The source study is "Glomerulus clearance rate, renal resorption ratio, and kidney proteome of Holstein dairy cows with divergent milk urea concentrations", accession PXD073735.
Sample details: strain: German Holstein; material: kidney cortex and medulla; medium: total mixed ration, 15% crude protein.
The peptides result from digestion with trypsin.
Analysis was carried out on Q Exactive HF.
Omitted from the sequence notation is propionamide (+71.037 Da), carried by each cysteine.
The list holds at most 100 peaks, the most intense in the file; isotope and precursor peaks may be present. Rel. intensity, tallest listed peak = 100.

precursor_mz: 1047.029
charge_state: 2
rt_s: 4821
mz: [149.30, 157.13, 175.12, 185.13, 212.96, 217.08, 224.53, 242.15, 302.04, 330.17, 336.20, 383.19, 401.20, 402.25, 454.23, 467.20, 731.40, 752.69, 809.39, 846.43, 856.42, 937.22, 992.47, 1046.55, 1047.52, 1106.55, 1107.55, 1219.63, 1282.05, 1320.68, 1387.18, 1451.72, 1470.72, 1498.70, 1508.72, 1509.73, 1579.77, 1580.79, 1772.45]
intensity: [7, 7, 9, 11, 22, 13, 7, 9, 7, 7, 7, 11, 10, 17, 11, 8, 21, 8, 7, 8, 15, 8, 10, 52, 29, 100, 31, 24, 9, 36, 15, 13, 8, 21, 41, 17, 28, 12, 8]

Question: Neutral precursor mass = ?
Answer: The m/z less the proton mass (1.00728), all multiplied by 2, is 2092.043 Da.

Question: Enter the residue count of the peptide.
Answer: 19 residues.

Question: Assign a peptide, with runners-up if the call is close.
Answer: ALSEIAGMTLPYDTLDQVR (near certain, 99%)

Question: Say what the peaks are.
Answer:
a2 157.13
y1 175.12
b2 185.13
int(SE) 217.08
int(IAG) 242.15
int(LSE) 330.17
b4-H2O 383.19
b4 401.20
y3 402.25
y6 731.40
y7 846.43
b9-H2O 856.42
y8-NH3 992.47
y9 1106.55
y9+i 1107.55
y10 1219.63
y11 1320.68
y12 1451.72
y13 1508.72
y13+i 1509.73
y14 1579.77

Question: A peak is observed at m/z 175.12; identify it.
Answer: mz=175.12; ion=y1; description=the last residue (R), charge 1+